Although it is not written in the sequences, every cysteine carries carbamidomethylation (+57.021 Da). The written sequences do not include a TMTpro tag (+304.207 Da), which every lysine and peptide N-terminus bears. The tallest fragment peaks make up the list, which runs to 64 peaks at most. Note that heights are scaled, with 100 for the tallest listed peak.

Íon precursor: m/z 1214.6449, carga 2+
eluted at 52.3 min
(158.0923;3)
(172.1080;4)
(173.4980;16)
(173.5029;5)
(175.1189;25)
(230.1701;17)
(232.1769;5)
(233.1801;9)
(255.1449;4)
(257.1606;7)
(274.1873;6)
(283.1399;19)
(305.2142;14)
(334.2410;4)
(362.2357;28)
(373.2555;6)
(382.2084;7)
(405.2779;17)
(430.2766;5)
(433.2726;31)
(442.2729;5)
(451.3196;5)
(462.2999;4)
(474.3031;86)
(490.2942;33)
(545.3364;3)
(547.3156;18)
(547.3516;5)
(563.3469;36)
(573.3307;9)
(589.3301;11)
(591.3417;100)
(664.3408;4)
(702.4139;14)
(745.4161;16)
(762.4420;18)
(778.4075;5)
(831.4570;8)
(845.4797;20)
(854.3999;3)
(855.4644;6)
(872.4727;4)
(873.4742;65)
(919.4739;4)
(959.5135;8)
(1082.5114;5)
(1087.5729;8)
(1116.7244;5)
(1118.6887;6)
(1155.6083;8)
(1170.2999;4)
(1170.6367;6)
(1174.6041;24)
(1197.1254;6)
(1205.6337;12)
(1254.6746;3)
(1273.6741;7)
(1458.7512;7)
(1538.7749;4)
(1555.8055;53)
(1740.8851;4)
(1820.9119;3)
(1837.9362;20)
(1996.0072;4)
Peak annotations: 158.09 = y1-NH3, 175.12 = y1, 257.16 = y2-NH3, 274.19 = y2, 283.14 = internal PGQ, 305.21 = whole tag, 334.24 = a1, 362.24 = b1, 373.26 = y3, 382.21 = internal PGQV, 405.28 = a2, 433.27 = b2, 462.30 = a3, 474.30 = y4, 490.29 = b3, 563.35 = a4, 573.33 = b4-H2O, 589.33 = y5, 591.34 = b4, 702.41 = y6, 745.42 = b6, 778.41 = y14++, 831.46 = y7, 845.48 = a7, 855.46 = b7-H2O, 873.47 = b7, 919.47 = y17++, 959.51 = y8, 1087.57 = y9, 1155.61 = b10, 1174.60 = y10, 1205.63 = p-H2O++, 1254.67 = b11, 1273.67 = y11, 1458.75 = y13, 1538.77 = y14-NH3, 1555.81 = y14, 1740.89 = y16, 1820.91 = y17-NH3, 1837.94 = y17, 1996.01 = y19
Likeliest peptide: GAGTPGQPGQVSQQELDTVVR [near certain, 99%]
Formula: C96[13C]7H171N29[15N]2O36
Error: +3.0 ppm
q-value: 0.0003
Protein match: Protein ERGIC-53 (Lman1, Q62902)
Location: 382-402
Measured neutral mass: 2427.275 Da

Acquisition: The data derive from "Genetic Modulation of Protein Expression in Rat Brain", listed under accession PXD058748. The sample was taken from Rattus norvegicus. The proteins underwent trypsin digestion. Instrument = Orbitrap Fusion; fragmentation = HCD.